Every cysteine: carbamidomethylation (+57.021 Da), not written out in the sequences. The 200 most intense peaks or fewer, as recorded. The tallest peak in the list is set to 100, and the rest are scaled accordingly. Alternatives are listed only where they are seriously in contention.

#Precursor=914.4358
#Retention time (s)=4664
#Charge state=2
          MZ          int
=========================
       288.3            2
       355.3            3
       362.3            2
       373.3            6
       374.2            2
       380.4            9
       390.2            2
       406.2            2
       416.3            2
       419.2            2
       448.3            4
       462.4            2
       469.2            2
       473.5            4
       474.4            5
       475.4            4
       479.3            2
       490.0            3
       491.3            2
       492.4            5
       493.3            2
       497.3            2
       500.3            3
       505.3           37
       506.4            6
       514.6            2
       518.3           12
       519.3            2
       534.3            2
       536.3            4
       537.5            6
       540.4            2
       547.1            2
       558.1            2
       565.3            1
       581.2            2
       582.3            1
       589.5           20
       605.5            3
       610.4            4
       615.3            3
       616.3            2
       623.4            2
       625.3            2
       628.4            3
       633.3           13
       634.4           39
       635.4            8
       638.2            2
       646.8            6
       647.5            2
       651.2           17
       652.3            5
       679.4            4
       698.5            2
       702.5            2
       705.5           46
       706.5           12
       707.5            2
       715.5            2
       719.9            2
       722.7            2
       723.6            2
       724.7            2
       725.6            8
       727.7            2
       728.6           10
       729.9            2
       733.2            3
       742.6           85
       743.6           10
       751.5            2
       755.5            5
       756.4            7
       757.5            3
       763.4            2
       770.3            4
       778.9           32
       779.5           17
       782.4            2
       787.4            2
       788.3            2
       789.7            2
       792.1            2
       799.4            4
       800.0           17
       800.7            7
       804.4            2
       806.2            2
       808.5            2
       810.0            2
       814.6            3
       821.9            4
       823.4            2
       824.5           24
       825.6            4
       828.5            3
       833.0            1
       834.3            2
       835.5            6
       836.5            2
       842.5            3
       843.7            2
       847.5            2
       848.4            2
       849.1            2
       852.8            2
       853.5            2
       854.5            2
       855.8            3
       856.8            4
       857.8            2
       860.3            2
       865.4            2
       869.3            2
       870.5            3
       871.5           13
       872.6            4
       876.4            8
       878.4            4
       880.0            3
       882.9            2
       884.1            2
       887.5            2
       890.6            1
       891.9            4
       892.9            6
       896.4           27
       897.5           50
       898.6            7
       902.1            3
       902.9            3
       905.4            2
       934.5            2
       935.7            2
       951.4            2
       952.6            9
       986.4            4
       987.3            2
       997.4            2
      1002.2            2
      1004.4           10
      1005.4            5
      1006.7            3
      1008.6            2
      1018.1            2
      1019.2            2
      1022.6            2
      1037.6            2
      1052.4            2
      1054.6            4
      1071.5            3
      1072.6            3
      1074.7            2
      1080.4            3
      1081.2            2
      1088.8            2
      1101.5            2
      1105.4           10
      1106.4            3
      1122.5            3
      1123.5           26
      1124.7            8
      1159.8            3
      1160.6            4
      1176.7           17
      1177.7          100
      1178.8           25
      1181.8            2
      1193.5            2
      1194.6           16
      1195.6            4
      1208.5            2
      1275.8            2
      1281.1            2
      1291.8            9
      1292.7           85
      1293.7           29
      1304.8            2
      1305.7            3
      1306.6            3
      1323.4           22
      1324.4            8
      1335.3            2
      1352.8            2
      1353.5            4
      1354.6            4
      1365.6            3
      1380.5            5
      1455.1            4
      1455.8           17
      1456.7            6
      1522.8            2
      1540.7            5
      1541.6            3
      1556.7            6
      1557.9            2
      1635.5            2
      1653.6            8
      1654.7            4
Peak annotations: 824.5 y7+; 952.6 y8+; 1177.7 y10+; 589.5 y10++; 1292.7 y11+; 1455.8 y12+; 728.6 y12++; 1556.7 y13+; 778.9 y13++; 373.3 b4+; 536.3 b5+; 651.2 b6+; 876.4 b8+; 1004.4 b9+; 1159.8 y10-H2O+; 355.3 b4-H2O+; 518.3 b5-H2O+; 633.3 b6-H2O+; 986.4 b9-H2O+; 374.2 b4+ iso1; 519.3 b5-H2O+ iso1; 652.3 b6+ iso1; 825.6 y7+ iso1; 987.3 b9-H2O+ iso1; 1005.4 b9+ iso1; 1178.8 y10+ iso1; 1293.7 y11+ iso1; 1456.7 y12+ iso1
Peptide call: DGVTYDPQQLAEGCIR(+6), probability 99%
Modified residues: a heavy SILAC label on R16 | Elemental formula: C70[13C]6H120N22O28S | Bond coverage: 6 of 15 | Protein: 25S rRNA (cytosine(2278)-C(5))-methyltransferase (RCM1, P53972) | Position in protein: 456-471 | Species: Saccharomyces cerevisiae | Precursor neutral mass: 1826.857 Da | Residues whose order the peaks leave open: D1-V3, P7-Q8, L10-R16

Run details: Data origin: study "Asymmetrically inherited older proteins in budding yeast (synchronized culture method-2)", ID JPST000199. The sample derives from Saccharomyces cerevisiae. The proteins had been digested by trypsin. Instrument | LTQ Orbitrap. Expect fragment mass errors of up to 0.5 m/z.